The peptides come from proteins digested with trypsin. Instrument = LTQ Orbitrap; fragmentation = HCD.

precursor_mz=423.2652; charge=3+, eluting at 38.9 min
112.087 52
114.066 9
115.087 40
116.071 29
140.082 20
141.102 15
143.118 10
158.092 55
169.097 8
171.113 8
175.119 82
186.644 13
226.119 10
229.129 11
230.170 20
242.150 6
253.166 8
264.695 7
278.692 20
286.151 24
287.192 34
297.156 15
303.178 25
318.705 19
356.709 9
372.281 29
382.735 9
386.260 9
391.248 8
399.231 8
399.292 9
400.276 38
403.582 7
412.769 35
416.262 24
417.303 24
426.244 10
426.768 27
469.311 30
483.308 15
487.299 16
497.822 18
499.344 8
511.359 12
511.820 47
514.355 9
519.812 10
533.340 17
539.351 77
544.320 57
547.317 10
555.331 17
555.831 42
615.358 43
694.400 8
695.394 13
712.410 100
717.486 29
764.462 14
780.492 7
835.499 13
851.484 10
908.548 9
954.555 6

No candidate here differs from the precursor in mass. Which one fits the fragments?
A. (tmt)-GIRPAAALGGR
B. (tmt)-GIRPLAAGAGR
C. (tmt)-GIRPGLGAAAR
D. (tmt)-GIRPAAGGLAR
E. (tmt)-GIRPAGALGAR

Choose E, (tmt)-GIRPAGALGAR.

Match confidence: 0.99
Ion assignments: y_1 +R (175.119); y_3 +GA (303.178); y_4 +L (416.262); y_5 +A (487.299); y_6 +G (544.320); y_7 +A (615.358); y_8 +P (712.410); y_8^2+ (356.709); b_1 +(tmt)-G (287.192); b_2 +I (400.276); b_3^2+ +R (278.692); b_6^2+ +PAG (391.248); b_7^2+ +A (426.768); b_8^2+ +L (483.308); b_9^2+ +G (511.820); y_1-NH3 (158.092); y_2-NH3 (229.129); y_3-NH3 (286.151); y_4-NH3 (399.231); y_9-NH3 (851.484); y_9-NH3^2+ (426.244); b_3-NH3 (539.351); b_4-NH3^2+ (318.705); b_6-NH3 (764.462); b_6-NH3^2+ (382.735); b_7-NH3 (835.499); a_2 (372.281); internal PA-CO (141.102); internal LG-CO (143.118); internal PA (169.097); internal LG (171.113); internal PAG (226.119); internal GAL (242.150); internal PAGA (297.156); Imm-R-NH3 (112.087); cleaved tag (230.170)